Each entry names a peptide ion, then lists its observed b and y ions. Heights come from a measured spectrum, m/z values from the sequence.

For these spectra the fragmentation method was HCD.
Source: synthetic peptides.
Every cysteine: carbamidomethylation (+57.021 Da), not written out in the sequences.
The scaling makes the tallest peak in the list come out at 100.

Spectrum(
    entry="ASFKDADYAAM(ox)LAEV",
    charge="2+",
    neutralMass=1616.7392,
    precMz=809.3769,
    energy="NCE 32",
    ms2={118.086: (8, "y1"), 247.129: (13, "y2"), 318.166: (7, "y3"), 431.250: (8, "y4"), 434.240: (4, "b4"), 449.701: (15, "b8++"), 485.219: (88, "b9++"), 520.738: (100, "b10++"), 549.267: (11, "b5"), 594.255: (83, "b11++"), 620.304: (17, "b6"), 735.331: (33, "b7"), 898.394: (42, "b8"), 969.431: (65, "b9"), 1040.468: (100, "b10"), 1187.504: (54, "b11"), 1300.588: (6, "b12"), 1371.625: (6, "b13")}
)

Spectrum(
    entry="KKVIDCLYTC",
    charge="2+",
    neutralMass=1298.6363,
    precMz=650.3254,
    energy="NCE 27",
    ms2={179.048: (95, "y1"), 257.197: (6, "b2"), 280.096: (100, "y2"), 356.266: (9, "b3"), 372.707: (1, "b6++"), 429.249: (4, "b7++"), 443.159: (15, "y3"), 469.350: (16, "b4"), 510.781: (9, "b8++"), 556.244: (2, "y4"), 561.305: (20, "b9++"), 584.377: (13, "b5"), 716.274: (4, "y5"), 744.407: (7, "b6"), 831.301: (2, "y6"), 857.491: (24, "b7"), 944.385: (2, "y7"), 1020.555: (59, "b8"), 1043.454: (1, "y8"), 1121.602: (35, "b9"), 1171.549: (2, "y9")}
)

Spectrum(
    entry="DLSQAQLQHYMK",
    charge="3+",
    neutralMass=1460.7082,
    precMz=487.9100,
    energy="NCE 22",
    ms2={147.113: (3, "y1"), 229.118: (15, "b2"), 316.150: (2, "b3"), 441.217: (1, "y3"), 474.242: (1, "y7++"), 509.761: (12, "y8++"), 573.790: (7, "y9++"), 578.276: (2, "y4"), 617.306: (100, "y10++"), 673.848: (1, "y11++"), 706.334: (2, "y5"), 819.418: (2, "y6"), 947.477: (1, "y7"), 1018.514: (4, "y8")}
)

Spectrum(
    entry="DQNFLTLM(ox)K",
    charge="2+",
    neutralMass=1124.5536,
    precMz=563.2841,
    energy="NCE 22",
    ms2={147.113: (16, "y1"), 244.093: (100, "b2"), 294.148: (18, "y2"), 358.136: (33, "b3"), 384.720: (1, "y6++"), 407.232: (19, "y3"), 441.741: (4, "y7++"), 505.204: (37, "b4"), 505.771: (7, "y8++"), 508.280: (74, "y4"), 618.288: (17, "b5"), 621.364: (67, "y5"), 719.336: (4, "b6"), 768.432: (40, "y6"), 832.420: (2, "b7"), 882.475: (93, "y7"), 979.455: (5, "b8")}
)

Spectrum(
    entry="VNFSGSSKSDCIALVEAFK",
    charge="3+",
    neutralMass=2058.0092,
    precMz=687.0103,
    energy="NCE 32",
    ms2={147.113: (23, "y1"), 183.113: (6, "y3++"), 214.119: (100, "b2"), 294.181: (27, "y2"), 361.187: (20, "b3"), 365.218: (25, "y3"), 448.219: (2, "b4"), 494.261: (37, "y4"), 505.233: (3, "b10++"), 505.241: (3, "b5"), 593.329: (33, "y5"), 690.863: (7, "y12++"), 706.413: (31, "y6"), 734.379: (13, "y13++"), 777.451: (51, "y7"), 777.895: (8, "y14++"), 806.406: (42, "y15++"), 849.922: (64, "y16++"), 890.535: (8, "y8"), 894.432: (2, "b9"), 923.456: (53, "y17++"), 980.478: (16, "y18++"), 1009.458: (3, "b10"), 1050.565: (8, "y9"), 1165.592: (7, "y10"), 1169.489: (3, "b11"), 1252.624: (23, "y11"), 1467.751: (3, "y13")}
)

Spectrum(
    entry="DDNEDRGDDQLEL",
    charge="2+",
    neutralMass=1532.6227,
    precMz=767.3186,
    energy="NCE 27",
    ms2={132.102: (11, "y1"), 231.061: (7, "b2"), 261.145: (21, "y2"), 345.104: (4, "b3"), 374.229: (9, "y3"), 401.652: (1, "b7++"), 474.147: (4, "b4"), 502.287: (1, "y4"), 516.679: (12, "b9++"), 580.708: (48, "b10++"), 589.174: (1, "b5"), 637.250: (30, "b11++"), 701.771: (8, "b12++"), 745.275: (6, "b6"), 802.296: (5, "b7"), 917.323: (12, "b8"), 945.464: (2, "y8"), 1032.350: (30, "b9"), 1060.491: (6, "y9"), 1160.409: (100, "b10"), 1189.533: (3, "y10"), 1273.493: (77, "b11"), 1303.576: (1, "y11"), 1402.535: (12, "b12")}
)

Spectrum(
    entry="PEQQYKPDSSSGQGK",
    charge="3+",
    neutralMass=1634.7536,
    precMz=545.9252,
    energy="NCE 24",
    ms2={147.113: (5, "y1"), 204.134: (9, "y2"), 227.103: (48, "b2"), 355.161: (21, "b3"), 387.693: (8, "b6++"), 389.214: (5, "y4"), 431.699: (100, "y9++"), 476.246: (6, "y5"), 483.220: (17, "b4"), 493.733: (26, "b8++"), 495.746: (13, "y10++"), 563.278: (8, "y6"), 577.278: (14, "y11++"), 641.307: (34, "y12++"), 646.283: (36, "b5"), 650.310: (14, "y7"), 705.336: (99, "y13++"), 769.858: (65, "y14++"), 774.378: (22, "b6"), 862.390: (66, "y9")}
)

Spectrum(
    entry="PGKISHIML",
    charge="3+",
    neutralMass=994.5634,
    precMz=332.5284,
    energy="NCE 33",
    ms2={132.102: (73, "y1"), 155.081: (17, "b2"), 263.142: (6, "y2"), 283.176: (22, "b3"), 310.679: (100, "b6++"), 367.221: (21, "b7++"), 396.261: (10, "b4"), 483.293: (7, "b5"), 620.352: (76, "b6")}
)

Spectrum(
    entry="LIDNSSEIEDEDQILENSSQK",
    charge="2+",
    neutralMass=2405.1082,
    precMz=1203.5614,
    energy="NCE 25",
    ms2={147.113: (7, "y1"), 227.175: (12, "b2"), 275.171: (5, "y2"), 342.202: (7, "b3"), 362.203: (18, "y3"), 449.235: (28, "y4"), 456.245: (14, "b4"), 543.277: (23, "b5"), 563.278: (70, "y5"), 692.321: (67, "y6"), 759.352: (30, "b7"), 805.405: (100, "y7"), 872.436: (33, "b8"), 918.489: (30, "y8"), 1001.479: (17, "b9"), 1032.964: (6, "y18++"), 1046.548: (20, "y9"), 1090.477: (11, "y19++"), 1116.505: (9, "b10"), 1161.575: (29, "y10"), 1245.548: (7, "b11"), 1290.617: (20, "y11"), 1360.575: (9, "b12"), 1405.644: (39, "y12"), 1488.634: (14, "b13"), 1534.687: (77, "y13"), 1601.718: (16, "b14"), 1647.771: (33, "y14"), 1714.802: (11, "b15"), 1776.813: (8, "y15"), 1863.845: (12, "y16")}
)

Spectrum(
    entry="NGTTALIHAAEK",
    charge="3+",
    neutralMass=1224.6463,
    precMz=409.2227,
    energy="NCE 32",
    ms2={147.113: (34, "y1"), 172.072: (17, "b2"), 273.119: (5, "b3"), 276.155: (13, "y2"), 278.148: (48, "y5++"), 334.690: (34, "y6++"), 347.193: (30, "y3"), 391.232: (50, "y7++"), 418.230: (76, "y4"), 426.751: (56, "y8++"), 440.238: (4, "b9++"), 477.274: (27, "y9++"), 527.798: (2, "y10++"), 540.278: (6, "b11++"), 555.289: (100, "y5"), 668.373: (58, "y6"), 781.457: (36, "y7"), 808.431: (1, "b8"), 852.494: (18, "y8"), 953.541: (5, "y9")}
)